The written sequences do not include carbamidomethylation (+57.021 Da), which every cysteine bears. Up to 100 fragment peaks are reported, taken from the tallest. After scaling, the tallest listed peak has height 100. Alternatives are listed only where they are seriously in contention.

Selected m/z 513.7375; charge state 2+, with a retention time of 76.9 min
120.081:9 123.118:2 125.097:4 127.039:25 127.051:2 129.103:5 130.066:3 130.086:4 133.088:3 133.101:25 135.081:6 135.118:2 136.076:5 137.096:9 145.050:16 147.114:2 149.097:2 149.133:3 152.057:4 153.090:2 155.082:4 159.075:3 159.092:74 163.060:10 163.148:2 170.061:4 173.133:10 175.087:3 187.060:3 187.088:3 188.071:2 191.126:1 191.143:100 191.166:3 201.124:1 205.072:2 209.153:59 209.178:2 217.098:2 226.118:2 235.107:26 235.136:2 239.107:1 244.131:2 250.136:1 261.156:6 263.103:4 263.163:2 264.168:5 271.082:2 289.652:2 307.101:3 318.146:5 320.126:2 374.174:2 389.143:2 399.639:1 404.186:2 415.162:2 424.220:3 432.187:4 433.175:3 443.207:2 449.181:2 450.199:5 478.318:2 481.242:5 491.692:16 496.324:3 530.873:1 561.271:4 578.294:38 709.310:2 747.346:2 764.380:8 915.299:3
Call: DFWPGYNK - 0.99
PTMs: none; Molecular formula: C50H63N11O13; Explained intensity: 36%
Peak labels:
159.09  Imm-W
578.29  y5
235.11  a2
120.08  Imm-F
764.38  y6
261.16  y2
136.08  Imm-Y
129.10  y1-H2O
318.15  int(PGY)
481.24  y4
130.09  y1-NH3
263.10  b2
432.19  int(PGYN)
561.27  y5-NH3
424.22  y3
449.18  b3
147.11  y1
374.17  y6-NH3²⁺
747.35  y6-NH3
244.13  y2-NH3
289.65  y5²⁺

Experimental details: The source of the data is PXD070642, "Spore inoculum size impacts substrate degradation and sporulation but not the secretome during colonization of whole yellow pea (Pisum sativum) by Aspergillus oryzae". The study's record names Lathyrus oleraceus and Aspergillus oryzae RIB40. Experimental condition: material: aqueous extract of colonized pea; time: 7 days; medium: whole yellow pea (solid-state fermentation). The sample was digested using trypsin. The measurements were made on Orbitrap Exploris 480.